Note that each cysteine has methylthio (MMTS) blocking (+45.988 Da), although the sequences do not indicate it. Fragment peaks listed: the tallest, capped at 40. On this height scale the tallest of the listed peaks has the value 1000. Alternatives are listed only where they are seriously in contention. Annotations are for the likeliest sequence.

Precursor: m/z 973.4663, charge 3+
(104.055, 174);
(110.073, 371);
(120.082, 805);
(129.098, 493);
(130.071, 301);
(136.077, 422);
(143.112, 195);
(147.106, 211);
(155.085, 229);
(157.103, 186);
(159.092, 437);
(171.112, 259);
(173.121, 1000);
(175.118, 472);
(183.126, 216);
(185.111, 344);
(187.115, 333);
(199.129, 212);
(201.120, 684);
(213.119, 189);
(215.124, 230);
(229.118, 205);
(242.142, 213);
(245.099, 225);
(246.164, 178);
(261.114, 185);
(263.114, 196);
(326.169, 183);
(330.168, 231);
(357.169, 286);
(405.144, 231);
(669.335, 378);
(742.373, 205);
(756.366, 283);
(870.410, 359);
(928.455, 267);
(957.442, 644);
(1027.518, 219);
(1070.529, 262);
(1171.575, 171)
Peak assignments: 175.118: y1 | 669.335: y5 | 756.366: y6 | 870.410: y7 | 957.442: y8 | 1070.529: y9 | 1171.575: y10 | 171.112: b2 | 742.373: b8 | 928.455: b9 | 1027.518: b10 | 229.118: internal-DI | 120.082: imm. F | 136.077: imm. Y | 159.092: imm. W
Match: LGGDGKDVWVFDIDETTLSNSPYYAR (0.90)
Modifications: none
Formula: C131H192N32O44
Calculated mass: 2917.3770 Da
Bonds covered: 11 of 25
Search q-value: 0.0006
Stretches of unproven order: L1-G2, G3-V8, F11-T16, P22-A25

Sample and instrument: The sample under study is from Solanum tuberosum. Recorded for this sample: material: tuber tissue. Proteins were cut into peptides with trypsin. Instrument = Q Exactive.